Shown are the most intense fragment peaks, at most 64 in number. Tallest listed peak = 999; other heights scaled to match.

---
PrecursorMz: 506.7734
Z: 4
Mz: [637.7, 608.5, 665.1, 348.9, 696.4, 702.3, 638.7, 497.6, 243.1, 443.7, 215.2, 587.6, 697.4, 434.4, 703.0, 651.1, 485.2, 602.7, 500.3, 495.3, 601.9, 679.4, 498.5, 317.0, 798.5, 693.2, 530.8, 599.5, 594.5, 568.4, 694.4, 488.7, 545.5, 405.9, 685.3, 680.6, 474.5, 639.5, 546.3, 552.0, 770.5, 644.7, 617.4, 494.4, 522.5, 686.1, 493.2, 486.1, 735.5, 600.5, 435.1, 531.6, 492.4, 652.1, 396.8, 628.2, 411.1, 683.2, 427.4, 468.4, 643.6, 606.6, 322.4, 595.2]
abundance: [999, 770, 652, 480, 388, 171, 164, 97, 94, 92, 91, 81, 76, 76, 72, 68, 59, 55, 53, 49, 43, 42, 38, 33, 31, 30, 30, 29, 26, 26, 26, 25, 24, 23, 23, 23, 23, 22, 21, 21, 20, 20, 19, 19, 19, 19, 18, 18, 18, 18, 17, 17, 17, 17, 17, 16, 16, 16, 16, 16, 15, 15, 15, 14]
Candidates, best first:
1. ILHITDTHGNLLPNYFR [0.99]
Mods: none
Monoisotopic mass: 2023.0639 Da
Intensity explained: 66%
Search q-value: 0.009
Order taken from the database: L2-N10, P13-N14, Y15-R17
Peak identities:
ion	m/z
y(3)++	243.1
y(5)++	348.9
b(12)+++	443.7
y(3)	485.2
y(3) isotope	486.1
b(10)++	552.0
b(11)++	608.5
y(16)+++	637.7
b(12)++	665.1
y(5)	696.4
y(5) isotope	697.4
b(14)++	770.5

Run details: Organisms in this study: Bathymodiolus thermophilus and Bathymodiolus azoricus. Recorded for this sample: material: gill tissue. The protease here was trypsin. MS2 resolution: low (0.5 m/z tolerance).